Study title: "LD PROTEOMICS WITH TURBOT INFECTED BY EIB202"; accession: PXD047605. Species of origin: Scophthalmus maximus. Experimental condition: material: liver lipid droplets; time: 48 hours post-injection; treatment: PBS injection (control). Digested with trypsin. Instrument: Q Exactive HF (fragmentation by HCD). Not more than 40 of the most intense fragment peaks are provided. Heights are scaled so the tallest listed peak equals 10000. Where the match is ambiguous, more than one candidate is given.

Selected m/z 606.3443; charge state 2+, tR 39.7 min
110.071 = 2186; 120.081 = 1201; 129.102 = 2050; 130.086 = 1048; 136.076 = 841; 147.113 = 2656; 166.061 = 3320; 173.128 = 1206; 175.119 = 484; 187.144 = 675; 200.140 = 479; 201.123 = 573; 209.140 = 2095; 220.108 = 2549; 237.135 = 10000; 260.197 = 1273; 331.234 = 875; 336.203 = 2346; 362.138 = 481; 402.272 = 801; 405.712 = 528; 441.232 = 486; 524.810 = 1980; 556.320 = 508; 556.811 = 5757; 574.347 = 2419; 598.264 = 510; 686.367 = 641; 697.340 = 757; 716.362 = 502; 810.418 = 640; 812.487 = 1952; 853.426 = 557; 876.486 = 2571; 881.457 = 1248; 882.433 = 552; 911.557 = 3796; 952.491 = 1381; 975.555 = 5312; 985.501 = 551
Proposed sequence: VHVDM[Oxidation]VLAALK
Assignment confidence: 0.99
Molecular formula: C54H94N14O15S
Theoretical neutral mass: 1210.6744 Da
Precursor mass error: -0.3 ppm
Explained intensity: 79%
Cleavages seen: 9 of 10
Observed mass: 1210.674 Da
Peak assignments:
147.11	y1
260.20	y2
331.23	y3
402.27	y4
876.49	y8
975.56	y9
556.81	y10++
237.14	b2
336.20	b3
598.26	b5
697.34	b6
810.42	b7
405.71	b7++
881.46	b8
441.23	b8++
952.49	b9
129.10	y1-H2O
130.09	y1-NH3
812.49	y8-CH4SO
911.56	y9-CH4SO
524.81	y10-CH4SO++
209.14	a2
574.35	p-CH4SO++
362.14	int(VDM[Oxidation])
110.07	immonium H